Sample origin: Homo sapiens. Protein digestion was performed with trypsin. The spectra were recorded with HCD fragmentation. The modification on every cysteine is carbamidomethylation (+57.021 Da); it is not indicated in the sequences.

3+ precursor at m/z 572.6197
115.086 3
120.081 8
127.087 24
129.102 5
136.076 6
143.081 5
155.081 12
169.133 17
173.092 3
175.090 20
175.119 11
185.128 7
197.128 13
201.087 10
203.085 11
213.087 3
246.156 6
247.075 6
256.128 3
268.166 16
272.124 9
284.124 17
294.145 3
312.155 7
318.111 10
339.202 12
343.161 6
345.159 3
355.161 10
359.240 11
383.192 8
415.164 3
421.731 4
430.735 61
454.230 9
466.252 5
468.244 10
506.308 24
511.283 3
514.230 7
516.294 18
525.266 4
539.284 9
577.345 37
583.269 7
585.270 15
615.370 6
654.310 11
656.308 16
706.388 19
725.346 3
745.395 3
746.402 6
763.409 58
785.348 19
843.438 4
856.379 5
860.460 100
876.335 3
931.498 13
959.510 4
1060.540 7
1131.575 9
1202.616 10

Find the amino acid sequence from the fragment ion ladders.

Precursor at m/z 572.6197 and 3+, hence neutral mass 1714.837 Da.

Series: y; read from: C-terminus; start: water plus a proton (19.018):
y1 175.119: +156.101 = R
y2 246.156: +71.037 = A
y3 359.240: +113.084 = L/I
y4 506.308: +147.068 = F
y5 577.345: +71.037 = A
y6 706.388: +129.043 = E
y7 763.409: +57.021 = G
y8 860.460: +97.051 = P
y9 931.498: +71.038 = A
y10 1060.540: +129.042 = E
y11 1131.575: +71.035 = A
y12 1202.616: +71.041 = A
From the last y ion up to MH+: 513.23 = a stretch that the mass alone does not identify

b series from the N-terminal end, starting value H+ (1.007):
b2 203.085: +202.078 = a mass that would fit A + M, or D + S, or T + T
b3 318.111: +115.026 = D
b4 415.164: +97.053 = P
b5 514.230: +99.066 = V
b6 585.270: +71.040 = A
b7 656.308: +71.038 = A
b8 785.348: +129.040 = E
b9 856.379: +71.031 = A

Sequence with mass gaps: (202.078 Da)DPVAAEAPGEAFLAR. Any L could be I.

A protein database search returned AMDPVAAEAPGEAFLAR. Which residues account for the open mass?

The gap of 202.078 is AM, calculated 202.078.
Peptide mass: 1714.835 Da (calculated).

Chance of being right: 99%
Peak annotations:
* 175.119 = y1
* 246.156 = y2
* 359.240 = y3
* 506.308 = y4
* 577.345 = y5
* 706.388 = y6
* 763.409 = y7
* 860.460 = y8
* 430.735 = y8++
* 931.498 = y9
* 466.252 = y9++
* 1060.540 = y10
* 1131.575 = y11
* 1202.616 = y12
* 203.085 = b2
* 318.111 = b3
* 415.164 = b4
* 514.230 = b5
* 585.270 = b6
* 656.308 = b7
* 785.348 = b8
* 856.379 = b9
* 745.395 = y7-H2O
* 843.438 = y8-NH3
* 421.731 = y8-H2O++
* 175.090 = a2
* 115.086 = internal AA-CO
* 127.087 = internal PG-CO
* 143.081 = internal AA
* 155.081 = internal PG
* 169.133 = internal PV-CO
* 173.092 = internal AE-CO
* 185.128 = internal LA
* 197.128 = internal PV
* 201.087 = internal AE
* 213.087 = internal DP
* 247.075 = internal MD
* 268.166 = internal PVA
* 272.124 = internal AAE
* 284.124 = internal PGE
* 312.155 = internal DPV
* 339.202 = internal PVAA
* 343.161 = internal AAEA
* 355.161 = internal EAPG
* 383.192 = internal DPVA
* 468.244 = internal PVAAE
* 539.284 = internal PVAAEA
* 120.081 = immonium F